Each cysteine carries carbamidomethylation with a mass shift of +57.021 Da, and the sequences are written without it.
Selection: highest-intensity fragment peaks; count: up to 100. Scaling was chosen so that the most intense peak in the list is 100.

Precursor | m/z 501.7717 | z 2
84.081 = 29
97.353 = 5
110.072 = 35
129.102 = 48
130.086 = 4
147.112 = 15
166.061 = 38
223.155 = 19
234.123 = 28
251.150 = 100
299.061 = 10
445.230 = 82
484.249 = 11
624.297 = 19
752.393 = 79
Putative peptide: LHKEYNAK
Confidence: 0.99
Modified residues: none | Elemental formula: C45H71N13O13 | Intensity explained: 82% | Taxon: Pseudomonas putida
Fragment assignments: 147.112 y1 | 624.297 y5 | 752.393 y6 | 445.230 y7^2 | 251.150 b2 | 129.102 y1-H2O | 130.086 y1-NH3 | 223.155 a2 | 84.081 K-NH3 immonium | 110.072 H immonium

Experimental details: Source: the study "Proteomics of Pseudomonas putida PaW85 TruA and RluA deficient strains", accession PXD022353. Species of origin: Pseudomonas putida KT2440. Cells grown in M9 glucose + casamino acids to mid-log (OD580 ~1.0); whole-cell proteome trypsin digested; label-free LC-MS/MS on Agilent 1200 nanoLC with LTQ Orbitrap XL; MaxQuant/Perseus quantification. Digestion: trypsin. Recorded on LTQ Orbitrap XL.